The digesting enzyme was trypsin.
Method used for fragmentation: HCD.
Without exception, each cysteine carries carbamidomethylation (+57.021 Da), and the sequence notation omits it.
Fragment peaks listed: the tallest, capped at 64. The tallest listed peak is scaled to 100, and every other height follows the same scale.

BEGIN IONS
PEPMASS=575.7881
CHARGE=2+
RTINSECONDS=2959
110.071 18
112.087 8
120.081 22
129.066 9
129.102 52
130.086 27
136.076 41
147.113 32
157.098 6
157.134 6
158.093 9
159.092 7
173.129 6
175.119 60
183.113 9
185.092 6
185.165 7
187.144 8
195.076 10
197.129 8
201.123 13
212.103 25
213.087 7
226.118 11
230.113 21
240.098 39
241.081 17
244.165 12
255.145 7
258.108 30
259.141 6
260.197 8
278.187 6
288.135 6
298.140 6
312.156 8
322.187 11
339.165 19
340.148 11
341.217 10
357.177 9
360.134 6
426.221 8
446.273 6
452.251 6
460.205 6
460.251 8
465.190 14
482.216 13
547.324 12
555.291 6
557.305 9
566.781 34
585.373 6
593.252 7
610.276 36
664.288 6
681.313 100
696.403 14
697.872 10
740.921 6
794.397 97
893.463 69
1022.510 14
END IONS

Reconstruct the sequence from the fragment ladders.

With m/z 575.7881 and charge 2+, the precursor has a neutral mass of 1149.562 Da.

y ions read from the C-terminal end; the starting point is water plus a proton (19.018):
y1 175.119: +156.101 = R
y2 322.187: +147.068 = F
y3 482.216: +160.029 = C(+57.02)
y4 610.276: +128.060 = Q
y5 681.313: +71.037 = A
y6 794.397: +113.084 = L/I
y7 893.463: +99.066 = V
y8 1022.510: +129.047 = E
Last y -> MH+ (whole peptide): 128.06 = Q

b series from the N-terminal end, starting value H+ (1.007):
b2 258.108: +257.101 = possibly A + W, or C(+57.02) + P, or E + Q
b3 357.177: +99.069 = V

Result: QEVLAQCFR, 1149.560 Da (calculated). The masses do not tell L from I, so that choice is not read from the ladders.

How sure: 0.99
Peak annotations: y5 at 681.313, y6 at 794.397, y7 at 893.463, y1 at 175.119, b2-18 at 240.098, y4 at 610.276, precursor-18^2 at 566.781, b2 at 258.108, imm F at 120.081, a2 at 230.113, b3-18 at 339.165, b2-17 at 241.081, y3-17 at 465.190, y8 at 1022.510, y3 at 482.216, b3-17 at 340.148, y2 at 322.187, y1-17 at 158.093, b3 at 357.177, imm R-17 at 112.087, y4-17 at 593.252, b4-18 at 452.251, int. AQC at 360.134, y5-17 at 664.288